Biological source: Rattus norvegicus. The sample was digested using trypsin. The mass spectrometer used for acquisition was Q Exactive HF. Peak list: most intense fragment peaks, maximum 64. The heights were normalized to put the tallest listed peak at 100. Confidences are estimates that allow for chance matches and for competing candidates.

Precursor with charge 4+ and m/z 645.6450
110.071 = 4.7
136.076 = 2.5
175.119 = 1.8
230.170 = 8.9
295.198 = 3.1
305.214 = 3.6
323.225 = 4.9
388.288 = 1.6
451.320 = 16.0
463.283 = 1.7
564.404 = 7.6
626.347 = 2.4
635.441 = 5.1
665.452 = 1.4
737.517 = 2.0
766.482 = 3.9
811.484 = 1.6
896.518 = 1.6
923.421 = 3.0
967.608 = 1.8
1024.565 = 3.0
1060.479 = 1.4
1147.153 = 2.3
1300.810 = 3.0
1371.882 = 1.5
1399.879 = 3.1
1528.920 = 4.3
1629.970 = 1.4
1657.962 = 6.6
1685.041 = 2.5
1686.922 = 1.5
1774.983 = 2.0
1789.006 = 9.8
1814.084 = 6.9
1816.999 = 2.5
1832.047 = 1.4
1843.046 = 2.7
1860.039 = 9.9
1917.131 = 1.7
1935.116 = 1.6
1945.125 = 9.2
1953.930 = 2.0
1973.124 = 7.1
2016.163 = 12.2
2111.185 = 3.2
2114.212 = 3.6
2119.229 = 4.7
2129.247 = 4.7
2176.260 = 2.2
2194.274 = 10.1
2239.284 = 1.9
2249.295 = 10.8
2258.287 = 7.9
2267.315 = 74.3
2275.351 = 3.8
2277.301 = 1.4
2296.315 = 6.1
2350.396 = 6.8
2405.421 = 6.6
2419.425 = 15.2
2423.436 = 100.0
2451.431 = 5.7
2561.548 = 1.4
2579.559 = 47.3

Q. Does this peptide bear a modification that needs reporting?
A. Yes, record a TMTpro tag on the N-terminus, a TMTpro tag on K1, a TMTpro tag on K5 and a TMTpro tag on K12.

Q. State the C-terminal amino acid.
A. That is lysine (K).

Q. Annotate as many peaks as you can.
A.
305.214	tag ion
451.320	y1
564.404	y2
635.441	y3
737.517	b1
766.482	y4
967.608	b3
1024.565	y6
1685.041	b7
1814.084	b8
1843.046	y11
1917.131	a9
1945.125	b9
2016.163	b10
2129.247	b11
2579.559	precursor

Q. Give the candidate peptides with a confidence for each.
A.
* (+304.21)-K(+304.21)TEGK(+304.21)VEEMAIK(+304.21) (0.99)

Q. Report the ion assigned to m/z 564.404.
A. You are looking at y2 at m/z 564.404, which corresponds to the last 2 residues (IK), charge 1+.

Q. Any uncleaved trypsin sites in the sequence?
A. Missed after K1 and K5; count 2.